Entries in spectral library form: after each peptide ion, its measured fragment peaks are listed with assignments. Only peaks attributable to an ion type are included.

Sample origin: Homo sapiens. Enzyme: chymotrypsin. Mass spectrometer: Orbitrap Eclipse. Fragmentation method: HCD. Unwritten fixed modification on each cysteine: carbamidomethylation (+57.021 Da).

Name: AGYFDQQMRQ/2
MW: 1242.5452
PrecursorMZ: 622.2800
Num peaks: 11
120.0806 21 imm(F)
136.0754 100 imm(Y)
292.1298 15 b3
303.1772 15 y2
434.2187 19 y3
562.2775 16 y4
673.3097 14 y5-NH3
690.3346 34 y5
788.3293 8 y6-NH3
805.3625 60 y6
952.4313 61 y7
Confidence in the match: confident, 99%

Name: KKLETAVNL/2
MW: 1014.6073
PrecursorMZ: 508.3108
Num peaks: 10
132.1017 27 y1
228.1343 100 y2-H2O
229.1183 53 y2-NH3
246.1450 49 y2
327.2032 20 b6-H2O²⁺
499.3235 15 b4
671.4069 63 b6
752.4656 16 b7-H2O
770.4756 77 b7
884.5157 30 b8
Confidence in the match: confident, 99%

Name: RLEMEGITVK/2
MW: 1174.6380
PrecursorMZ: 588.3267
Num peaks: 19
129.1017 100 y1-H2O
130.0857 32 y1-NH3
147.1123 56 y1
173.1277 19 int(TV-CO)
201.1235 16 int(TV)
246.1812 36 y2
347.2295 19 y3
456.7346 15 b8-H2O²⁺
465.7404 20 b8²⁺
579.3185 17 prec-H2O²⁺
659.3210 29 b5
716.3409 81 b6
801.4287 43 a7
829.4255 66 b7
902.4757 28 a8
912.4622 59 b8-H2O
930.4721 89 b8
1001.5443 53 y9-H2O
1029.5408 37 b9
Confidence in the match: confident, 99%